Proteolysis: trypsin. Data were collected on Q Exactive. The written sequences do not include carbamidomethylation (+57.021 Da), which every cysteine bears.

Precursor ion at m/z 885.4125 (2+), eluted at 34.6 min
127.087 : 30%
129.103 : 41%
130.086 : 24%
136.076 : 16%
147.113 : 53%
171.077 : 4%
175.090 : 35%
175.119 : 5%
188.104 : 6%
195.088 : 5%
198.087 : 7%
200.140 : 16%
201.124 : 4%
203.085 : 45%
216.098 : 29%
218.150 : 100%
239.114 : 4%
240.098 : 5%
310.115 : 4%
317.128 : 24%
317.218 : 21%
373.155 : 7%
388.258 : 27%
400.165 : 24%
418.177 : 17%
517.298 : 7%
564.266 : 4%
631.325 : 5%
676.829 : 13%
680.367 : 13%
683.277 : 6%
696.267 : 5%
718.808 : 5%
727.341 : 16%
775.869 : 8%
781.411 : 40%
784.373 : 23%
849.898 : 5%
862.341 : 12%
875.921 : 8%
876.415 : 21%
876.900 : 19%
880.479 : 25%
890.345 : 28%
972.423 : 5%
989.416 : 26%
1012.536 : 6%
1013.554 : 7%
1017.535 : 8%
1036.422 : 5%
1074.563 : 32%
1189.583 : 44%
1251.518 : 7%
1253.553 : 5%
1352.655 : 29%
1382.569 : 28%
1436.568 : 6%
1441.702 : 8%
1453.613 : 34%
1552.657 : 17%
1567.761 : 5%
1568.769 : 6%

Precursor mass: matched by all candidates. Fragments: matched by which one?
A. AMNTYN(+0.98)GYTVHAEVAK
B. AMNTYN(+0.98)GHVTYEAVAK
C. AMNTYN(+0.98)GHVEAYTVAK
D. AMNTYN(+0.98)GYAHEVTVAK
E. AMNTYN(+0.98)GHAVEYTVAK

Answer: B, AMNTYN(+0.98)GHVTYEAVAK. Ion types: b and y; matched: 19 for A, 24 for B, 22 for C, 18 for D and 20 for E.

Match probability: 0.99
Peak labels: 129.103 y1-H2O, 130.086 y1-NH3, 136.076 immonium Y, 147.113 y1, 175.090 a2, 188.104 internal NT-CO, 195.088 internal GH, 198.087 internal NT-H2O, 200.140 y2-H2O, 201.124 y2-NH3, 203.085 b2, 216.098 internal NT, 218.150 y2, 310.115 internal N(+0.98)GH, 317.128 b3, 317.218 y3, 388.258 y4, 400.165 b4-H2O, 418.177 b4, 517.298 y5, 676.829 y12++, 680.367 y6, 683.277 b12-NH3++, 696.267 b6, 775.869 y14-NH3++, 781.411 y7, 784.373 y14++, 849.898 y15++, 876.415 prec-H2O++, 876.900 prec-NH3++, 880.479 y8, 890.345 b8, 989.416 b9, 1017.535 y9, 1074.563 y10, 1189.583 y11, 1352.655 y12, 1382.569 b12, 1436.568 b13-NH3, 1453.613 b13, 1552.657 b14